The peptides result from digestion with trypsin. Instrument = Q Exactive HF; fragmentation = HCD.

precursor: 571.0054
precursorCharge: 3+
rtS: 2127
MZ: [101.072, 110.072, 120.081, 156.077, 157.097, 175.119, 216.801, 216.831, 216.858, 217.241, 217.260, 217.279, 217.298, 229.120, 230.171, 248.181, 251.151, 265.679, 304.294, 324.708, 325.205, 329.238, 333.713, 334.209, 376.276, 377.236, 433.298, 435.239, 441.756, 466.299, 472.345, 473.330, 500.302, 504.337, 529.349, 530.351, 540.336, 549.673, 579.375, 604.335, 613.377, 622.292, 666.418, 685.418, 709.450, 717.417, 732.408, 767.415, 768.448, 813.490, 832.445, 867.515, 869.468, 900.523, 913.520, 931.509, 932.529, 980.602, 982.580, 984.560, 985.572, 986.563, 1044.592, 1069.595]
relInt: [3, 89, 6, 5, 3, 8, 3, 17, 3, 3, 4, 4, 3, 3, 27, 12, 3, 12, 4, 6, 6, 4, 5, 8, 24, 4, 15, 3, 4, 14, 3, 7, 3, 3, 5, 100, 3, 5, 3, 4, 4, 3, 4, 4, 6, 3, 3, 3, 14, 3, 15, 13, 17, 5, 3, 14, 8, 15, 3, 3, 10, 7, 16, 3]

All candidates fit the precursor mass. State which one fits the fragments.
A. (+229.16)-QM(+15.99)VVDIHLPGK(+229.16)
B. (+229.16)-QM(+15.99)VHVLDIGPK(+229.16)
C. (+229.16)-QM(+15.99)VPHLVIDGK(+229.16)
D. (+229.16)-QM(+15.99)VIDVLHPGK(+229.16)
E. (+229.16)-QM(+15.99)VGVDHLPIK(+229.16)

Answer: D, (+229.16)-QM(+15.99)VIDVLHPGK(+229.16). b and y ions matched: 6 for A, 5 for B, 3 for C, 10 for D and 2 for E.

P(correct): 99%
Ions assigned:
y1: 376.276
y2: 433.298
y3: 530.351
y3++: 265.679
y4++: 334.209
b3: 604.335
b4: 717.417
b5: 832.445
b6: 931.509
b7: 1044.592
b3-CH4SO: 540.336
b5-CH4SO: 768.448
b6-CH4SO: 867.515
b7-CH4SO: 980.602
prec-CH4SO+++: 549.673
int(ID): 229.120
int(LH): 251.151
immonium Q: 101.072
immonium H: 110.072
intact tag: 230.171